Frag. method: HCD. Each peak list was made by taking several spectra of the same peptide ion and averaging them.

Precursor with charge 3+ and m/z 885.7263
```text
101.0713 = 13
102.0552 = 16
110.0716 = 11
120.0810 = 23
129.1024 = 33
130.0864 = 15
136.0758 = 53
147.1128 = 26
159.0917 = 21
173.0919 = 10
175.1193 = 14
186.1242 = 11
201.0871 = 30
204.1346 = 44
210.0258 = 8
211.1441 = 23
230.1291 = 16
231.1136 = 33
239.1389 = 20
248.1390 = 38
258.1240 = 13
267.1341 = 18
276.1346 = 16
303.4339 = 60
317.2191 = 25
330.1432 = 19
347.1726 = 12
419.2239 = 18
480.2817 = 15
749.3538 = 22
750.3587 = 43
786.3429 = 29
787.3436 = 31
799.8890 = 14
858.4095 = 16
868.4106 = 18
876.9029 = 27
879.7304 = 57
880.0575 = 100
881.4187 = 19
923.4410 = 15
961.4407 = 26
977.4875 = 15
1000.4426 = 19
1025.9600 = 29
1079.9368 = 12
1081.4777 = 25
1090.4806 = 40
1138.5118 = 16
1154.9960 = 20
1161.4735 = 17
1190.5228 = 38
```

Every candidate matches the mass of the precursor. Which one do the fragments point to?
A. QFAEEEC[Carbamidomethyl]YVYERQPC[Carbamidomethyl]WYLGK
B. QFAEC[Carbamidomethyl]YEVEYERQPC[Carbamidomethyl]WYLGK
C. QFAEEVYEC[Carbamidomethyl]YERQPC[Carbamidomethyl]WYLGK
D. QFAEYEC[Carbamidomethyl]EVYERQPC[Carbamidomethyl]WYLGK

A (QFAEEEC[Carbamidomethyl]YVYERQPC[Carbamidomethyl]WYLGK). The number of matched b and y ions is 15 for A, 11 for B, 12 for C and 12 for D.

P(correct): 0.99
Fragment annotation: 101.0713 a1 | 102.0552 imm(E) | 120.0810 imm(F) | 129.1024 y1-H2O | 130.0864 y1-NH3 | 136.0758 imm(Y) | 147.1128 y1 | 159.0917 imm(W) | 173.0919 AE-CO internal | 186.1242 y2-H2O | 201.0871 AE internal | 204.1346 y2 | 248.1390 a2 | 258.1240 b2-H2O | 276.1346 b2 | 317.2191 y3 | 330.1432 b3-NH3 | 347.1726 b3 | 480.2817 y4 | 750.3587 y11 2+ | 799.8890 y12 2+ | 879.7304 prec-H2O 3+ | 880.0575 prec-NH3 3+ | 881.4187 y13 2+ | 923.4410 y7 | 961.4407 y14 2+ | 1025.9600 y15 2+ | 1079.9368 b16-NH3 2+ | 1081.4777 y16-H2O 2+ | 1090.4806 y16 2+ | 1154.9960 y17 2+ | 1161.4735 b17-NH3 2+ | 1190.5228 y18 2+